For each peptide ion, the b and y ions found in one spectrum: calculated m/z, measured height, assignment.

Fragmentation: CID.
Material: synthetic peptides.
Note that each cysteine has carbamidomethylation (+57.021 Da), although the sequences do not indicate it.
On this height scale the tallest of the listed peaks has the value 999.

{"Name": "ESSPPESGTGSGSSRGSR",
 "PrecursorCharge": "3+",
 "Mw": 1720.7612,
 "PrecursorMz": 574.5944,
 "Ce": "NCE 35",
 "mz": [217.082,238.140,262.151,281.656,304.114,319.172,325.172,353.683,397.199,401.167,425.710,476.234,498.219,504.745,548.260,612.782,627.262,649.338,661.308,702.305,706.359,709.835,730.816,753.351,771.316,774.332,793.391,796.867,1008.482,1016.417],
 "abundance": [12,4,7,13,11,27,37,42,21,3,219,77,16,496,833,162,9,6,999,5,14,358,18,255,1,3,6,15,4,4],
 "ann": ["b2","y4(2+)","y2","y5(2+)","b3","y3","y6(2+)","y7(2+)","y8(2+)","b4","y9(2+)","y10(2+)","b5","y11(2+)","y12(2+)","y13(2+)","b6","y6","y14(2+)","b15(2+)","y7","y15(2+)","b16(2+)","y16(2+)","b8","b17(2+)","y8","y17(2+)","y11","b11"]}

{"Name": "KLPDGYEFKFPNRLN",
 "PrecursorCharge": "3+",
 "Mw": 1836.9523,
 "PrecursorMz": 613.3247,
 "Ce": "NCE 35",
 "mz": [227.637,242.186,246.145,256.147,307.174,337.679,339.239,380.709,402.200,402.246,444.756,454.266,475.735,511.287,516.289,518.290,539.782,582.812,661.843,664.343,674.351,692.854,718.864,750.367,760.410,796.915,798.894,803.393,853.457,855.436,888.505,950.462,1035.573,1078.557,1164.616,1225.625,1327.679,1384.701,1436.721],
 "abundance": [1,27,1,1,12,1,1,32,3,3,9,18,1,5,8,47,22,2,1,3,4,113,3,16,76,3,999,45,9,242,8,32,5,31,1,2,1,1,1],
 "ann": ["b4(2+)","b2","y2","b5(2+)","y5(2+)","b6(2+)","b3","y6(2+)","b7(2+)","y3","y7(2+)","b4","b8(2+)","b5","y4","y8(2+)","b9(2+)","y9(2+)","b11(2+)","y10(2+)","b6","y11(2+)","b12(2+)","y12(2+)","y6","b13(2+)","y13(2+)","b7","b14(2+)","y14(2+)","y7","b8","y8","b9","y9","b10","y10","y11","b12"]}

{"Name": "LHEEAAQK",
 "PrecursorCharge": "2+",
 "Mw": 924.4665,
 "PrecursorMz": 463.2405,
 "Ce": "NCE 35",
 "mz": [147.113,209.126,251.150,275.171,338.169,346.208,380.193,390.188,406.698,417.246,509.235,546.288,651.310,675.331,779.368,812.390],
 "abundance": [54,7,491,25,48,60,103,23,983,143,92,110,38,999,97,41],
 "ann": ["y1","y4(2+)","b2","y2","y6(2+)","y3","b3","b7(2+)","y7(2+)","y4","b4","y5","b6","y6","b7","y7"]}

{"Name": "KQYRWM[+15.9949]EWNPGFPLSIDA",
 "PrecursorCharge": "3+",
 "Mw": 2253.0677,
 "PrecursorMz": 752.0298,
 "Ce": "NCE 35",
 "mz": [257.161,318.166,405.198,420.224,455.224,518.282,519.745,576.325,612.785,615.335,669.806,718.332,746.843,762.403,762.405,819.425,820.377,868.904,909.440,916.477,925.446,968.962,999.464,1025.504,1030.520,1038.483,1063.494,1083.017,1216.600,1224.562,1338.605],
 "abundance": [1,14,16,1,4,5,8,10,23,258,148,23,1,18,18,15,999,12,2,70,229,210,18,439,15,3,31,42,2,2,2],
 "ann": ["b2","y3","y4","b3","b6(2+)","y5","b7(2+)","b4","b8(2+)","y6","b9(2+)","b10(2+)","b11(2+)","y7","b5","y8","b12(2+)","b13(2+)","b6","y9","b14(2+)","b15(2+)","y16(2+)","b16(2+)","y10","b7","y17(2+)","b17(2+)","y11","b8","b9"]}

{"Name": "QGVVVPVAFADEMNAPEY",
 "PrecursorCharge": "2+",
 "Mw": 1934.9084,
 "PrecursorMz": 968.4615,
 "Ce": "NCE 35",
 "mz": [285.156,311.124,384.224,408.177,479.214,483.293,580.345,593.257,679.414,724.297,750.451,853.340,897.519,1039.404,1083.583,1186.472,1212.626,1257.509,1343.666,1356.578,1453.630,1457.709,1528.746,1552.699,1625.799,1651.767,1754.842],
 "abundance": [10,8,32,435,78,186,11,31,126,59,150,147,496,352,48,173,209,229,138,17,513,139,999,107,2,14,6],
 "ann": ["b3","y2","b4","y3","y4","b5","b6","y5","b7","y6","b8","y7","b9","y9","b11","y10","b12","y11","b13","y12","y13","b14","b15","y14","b16","y15","b17"]}

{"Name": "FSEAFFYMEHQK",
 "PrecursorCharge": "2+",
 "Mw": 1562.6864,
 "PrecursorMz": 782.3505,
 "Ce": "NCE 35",
 "mz": [235.108,275.171,364.150,412.230,418.192,435.187,491.726,541.273,565.260,582.256,600.779,665.300,672.313,708.816,729.324,835.377,892.388,982.445,1023.428,1129.514,1152.471,1200.551,1289.530,1329.593,1416.625,1417.588],
 "abundance": [24,64,49,161,4,149,22,165,83,102,170,320,434,244,101,709,53,999,32,787,72,240,232,52,15,113],
 "ann": ["b2","y2","b3","y3","y6(2+)","b4","y7(2+)","y4","y8(2+)","b5","y9(2+)","y10(2+)","y5","y11(2+)","b6","y6","b7","y7","b8","y8","b9","y9","b10","y10","y11","b11"]}

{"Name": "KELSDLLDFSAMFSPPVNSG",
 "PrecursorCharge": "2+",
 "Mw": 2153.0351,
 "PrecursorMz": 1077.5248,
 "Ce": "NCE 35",
 "mz": [371.229,376.183,458.261,473.235,570.288,573.288,610.314,657.320,686.372,749.368,792.884,799.456,804.389,841.411,889.937,914.483,935.429,939.471,1006.466,1040.009,1061.551,1093.498,1148.583,1219.620,1240.567,1350.661,1355.594,1468.678,1497.729,1581.762,1584.761,1681.814,1696.789,1778.867,1783.821,1877.935,1896.905],
 "abundance": [9,1,7,63,999,30,1,323,40,2,3,170,109,7,9,191,110,63,71,103,197,89,129,194,88,238,66,27,433,13,660,24,5,1,8,21,5],
 "ann": ["b3","y4","b4","y5","y6","b5","b11(2+)","y7","b6","b13(2+)","b14(2+)","b7","y8","b15(2+)","b16(2+)","b8","y9","b17(2+)","y10","b19(2+)","b9","y11","b10","b11","y12","b12","y13","y14","b13","y15","b14","b15","y16","b16","y17","b17","y18"]}

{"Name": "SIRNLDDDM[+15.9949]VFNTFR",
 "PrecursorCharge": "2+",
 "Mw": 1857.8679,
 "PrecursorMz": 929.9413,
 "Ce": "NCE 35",
 "mz": [322.187,357.224,423.235,471.267,523.242,537.278,538.737,580.756,584.352,588.272,684.346,694.811,699.378,769.351,783.415,814.405,842.885,886.425,1045.477,1076.468,1160.504,1175.536,1275.531,1322.604,1388.615,1436.647,1502.658,1537.695,1684.764],
 "abundance": [19,77,36,44,20,44,26,18,66,18,76,41,975,39,102,999,57,331,469,21,457,63,40,31,13,25,28,10,29],
 "ann": ["y2","b3","y3","b4","y8(2+)","y4","b9(2+)","y9(2+)","b5","b10(2+)","y5","y11(2+)","b6","b13(2+)","y6","b7","b14(2+)","y14(2+)","y8","b9","y9","b10","y10","b11","y11","b12","y12","b13","b14"]}

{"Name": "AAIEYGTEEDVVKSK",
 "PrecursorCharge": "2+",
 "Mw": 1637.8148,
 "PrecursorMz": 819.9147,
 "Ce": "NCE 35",
 "mz": [234.145,256.166,362.240,385.208,461.308,467.248,517.772,546.283,548.271,560.377,605.293,627.814,675.404,692.336,703.346,706.341,746.862,748.878,784.396,804.446,835.383,933.489,964.426,1034.536,1079.453,1091.558,1178.521,1254.621,1277.590,1383.664,1405.685,1492.717,1496.748],
 "abundance": [19,33,118,92,95,4,7,39,61,235,33,259,140,320,6,34,19,520,95,195,35,222,50,215,124,999,113,621,146,210,25,43,14],
 "ann": ["y2","b3","y3","b4","y4","y8(2+)","y9(2+)","y10(2+)","b5","y5","b6","y11(2+)","y6","y12(2+)","b13(2+)","b7","b14(2+)","y13(2+)","y14(2+)","y7","b8","y8","b9","y9","b10","y10","b11","y11","b12","y12","b13","b14","y13"]}